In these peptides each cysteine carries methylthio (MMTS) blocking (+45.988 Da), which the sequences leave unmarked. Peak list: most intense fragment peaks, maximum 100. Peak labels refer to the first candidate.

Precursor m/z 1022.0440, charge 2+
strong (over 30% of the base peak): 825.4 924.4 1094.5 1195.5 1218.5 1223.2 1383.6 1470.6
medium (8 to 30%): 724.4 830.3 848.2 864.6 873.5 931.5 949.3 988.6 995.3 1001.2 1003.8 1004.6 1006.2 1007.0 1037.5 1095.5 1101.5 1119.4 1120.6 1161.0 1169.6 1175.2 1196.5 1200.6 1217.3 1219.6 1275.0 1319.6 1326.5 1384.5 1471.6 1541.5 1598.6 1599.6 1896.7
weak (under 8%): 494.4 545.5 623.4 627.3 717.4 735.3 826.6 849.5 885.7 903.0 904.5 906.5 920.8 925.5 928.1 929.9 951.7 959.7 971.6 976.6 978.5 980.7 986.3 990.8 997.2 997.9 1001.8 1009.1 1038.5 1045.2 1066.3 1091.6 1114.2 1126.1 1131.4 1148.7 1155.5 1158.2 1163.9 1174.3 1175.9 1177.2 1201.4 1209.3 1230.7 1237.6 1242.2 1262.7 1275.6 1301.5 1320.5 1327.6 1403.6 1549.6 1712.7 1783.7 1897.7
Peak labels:
mz,ion
724.4,y6
825.4,y7
826.6,y7 13C
830.3,b9-H2O
848.2,b9
873.5,y17²⁺
924.4,y8
925.5,y8 13C
929.9,y18²⁺
949.3,b10
1037.5,y9
1038.5,y9 13C
1094.5,y10
1095.5,y10 13C
1101.5,b12-H2O
1119.4,b12
1120.6,b12 13C
1195.5,y11
1196.5,y11 13C
1218.5,b13
1219.6,b13 13C
1301.5,b14-H2O
1319.6,b14
1320.5,b14 13C
1326.5,y12
1327.6,y12 13C
1383.6,y13
1384.5,y13 13C
1470.6,y14
1471.6,y14 13C
1541.5,y15
1549.6,b16
1598.6,y16
1599.6,y16 13C
1712.7,b17
1783.7,b18
1896.7,b19
1897.7,b19 13C
Proposed peptide: IAIFGASGMTGLVTTEYALK
Confidence: confident, 99%
Mods: none; Monoisotopic mass: 2042.0758 Da; Precursor error: -1.2 ppm; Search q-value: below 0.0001; Protein's organism: Bemisia tabaci

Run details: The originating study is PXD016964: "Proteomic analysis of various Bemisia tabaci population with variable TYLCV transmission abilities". The sample analysed here came from Bemisia tabaci. For digestion, trypsin was used. The experiment used LTQ Orbitrap Velos as its mass spectrometer. Fragment m/z values are accurate only to about 0.5.